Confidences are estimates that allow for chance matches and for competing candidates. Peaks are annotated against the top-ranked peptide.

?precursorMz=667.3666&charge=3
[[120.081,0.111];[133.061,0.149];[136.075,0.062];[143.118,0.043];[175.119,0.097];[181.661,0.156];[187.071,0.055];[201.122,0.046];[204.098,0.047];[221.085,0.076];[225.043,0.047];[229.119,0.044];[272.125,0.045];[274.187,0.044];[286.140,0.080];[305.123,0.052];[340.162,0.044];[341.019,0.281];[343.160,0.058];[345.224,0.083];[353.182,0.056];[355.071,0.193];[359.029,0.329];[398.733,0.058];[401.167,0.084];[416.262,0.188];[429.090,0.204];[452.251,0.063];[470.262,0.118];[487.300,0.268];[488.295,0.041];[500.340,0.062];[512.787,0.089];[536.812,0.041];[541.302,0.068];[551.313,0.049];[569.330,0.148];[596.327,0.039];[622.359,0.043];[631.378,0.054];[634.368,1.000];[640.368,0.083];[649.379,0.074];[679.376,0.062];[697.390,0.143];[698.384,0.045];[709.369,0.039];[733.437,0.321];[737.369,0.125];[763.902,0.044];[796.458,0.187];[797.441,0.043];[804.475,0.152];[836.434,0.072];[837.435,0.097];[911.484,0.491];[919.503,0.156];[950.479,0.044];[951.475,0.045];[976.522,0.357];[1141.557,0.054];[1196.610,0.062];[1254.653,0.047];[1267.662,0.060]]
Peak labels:
175.12 y1 +R
274.19 y2 +V
345.22 y3 +A
416.26 y4 +A
487.30 y5 +A
634.37 y6 +F
733.44 y7 +V
804.48 y8 +A
919.50 y9 +D
976.52 y10 +G
470.26 b5
569.33 b6 +V
640.37 b7 +A
697.39 b8 +G
796.46 b9 +V
911.48 b10 +D
1196.61 b13 +LGD
1267.66 b14 +A
353.18 b4-H2O
452.25 b5-H2O
622.36 b7-H2O
679.38 b8-H2O
187.07 int. DA
201.12 int. TV
229.12 int. DL
272.13 int. GVD
286.14 int. DLG
343.16 int. AGVD
401.17 int. DLGD
120.08 imm F
Interpretation: TPATVVAGVDLGDAVFAAAVR [0.98]
Modified residues: none; Molecular formula: C89H146N24O28; Calculated mass: 1999.0738 Da; Explained intensity: 62%; Protein: Nonaprenyl diphosphate synthase (grcC1, O06428); Residues: 3-23; Taxon: Mycobacterium tuberculosis; Stretches of unproven order: T1-V5

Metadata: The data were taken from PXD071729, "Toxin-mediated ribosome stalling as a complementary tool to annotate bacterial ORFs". The sample comes from Mycobacterium tuberculosis H37Rv. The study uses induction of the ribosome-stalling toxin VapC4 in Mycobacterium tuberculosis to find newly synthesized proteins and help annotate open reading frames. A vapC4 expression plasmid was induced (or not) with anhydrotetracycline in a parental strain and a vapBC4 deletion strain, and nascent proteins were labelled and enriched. Protease: trypsin. MS instrument: Orbitrap Eclipse.